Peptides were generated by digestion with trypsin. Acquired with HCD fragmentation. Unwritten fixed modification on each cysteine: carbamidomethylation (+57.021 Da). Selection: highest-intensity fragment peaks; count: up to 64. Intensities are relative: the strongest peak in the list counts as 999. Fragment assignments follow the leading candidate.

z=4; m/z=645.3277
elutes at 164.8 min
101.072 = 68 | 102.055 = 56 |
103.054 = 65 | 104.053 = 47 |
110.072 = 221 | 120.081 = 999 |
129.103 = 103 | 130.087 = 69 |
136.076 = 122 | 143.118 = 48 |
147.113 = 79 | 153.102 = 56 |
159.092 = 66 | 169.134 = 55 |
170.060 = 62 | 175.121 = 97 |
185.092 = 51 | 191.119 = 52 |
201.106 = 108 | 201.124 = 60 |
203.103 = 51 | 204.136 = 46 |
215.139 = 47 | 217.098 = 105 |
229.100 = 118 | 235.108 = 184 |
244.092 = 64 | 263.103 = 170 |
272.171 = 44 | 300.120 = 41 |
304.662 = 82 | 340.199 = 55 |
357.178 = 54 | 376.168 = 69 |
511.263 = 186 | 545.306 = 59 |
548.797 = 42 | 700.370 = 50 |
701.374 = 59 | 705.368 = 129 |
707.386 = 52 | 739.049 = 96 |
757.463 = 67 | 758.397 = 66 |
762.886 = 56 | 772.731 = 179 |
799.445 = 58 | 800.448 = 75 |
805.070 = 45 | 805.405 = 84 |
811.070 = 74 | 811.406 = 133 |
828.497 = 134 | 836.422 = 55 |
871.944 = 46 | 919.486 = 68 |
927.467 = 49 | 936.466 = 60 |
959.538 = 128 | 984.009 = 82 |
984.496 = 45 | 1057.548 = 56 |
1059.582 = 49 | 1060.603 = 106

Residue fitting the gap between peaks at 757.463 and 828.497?
The gap is 71.034, which matches alanine (A), residue mass 71.037.

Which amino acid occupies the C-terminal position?
Arginine (R).

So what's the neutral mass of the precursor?
It is 2577.282 Da, since (m/z − 1.00728) × 4 gives that value.

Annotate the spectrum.
y1	175.121
y4	545.306
y6	757.463
y7	828.497
y8	959.538
y9++	548.797
y16++	919.486
y17++	984.009
y18++	1057.548
y18+++	705.368
y19+++	739.049
y20+++	772.731
y21+++	811.070
b2	263.103
a2	235.108
TT-H2O internal	185.092
TT internal	203.103
Imm-Q	101.072
Imm-E	102.055
Imm-M	104.053
Imm-H	110.072
Imm-F	120.081
y21+++ isotope	811.406

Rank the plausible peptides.
FDTTFESARPTQTHMALVQLER (firm)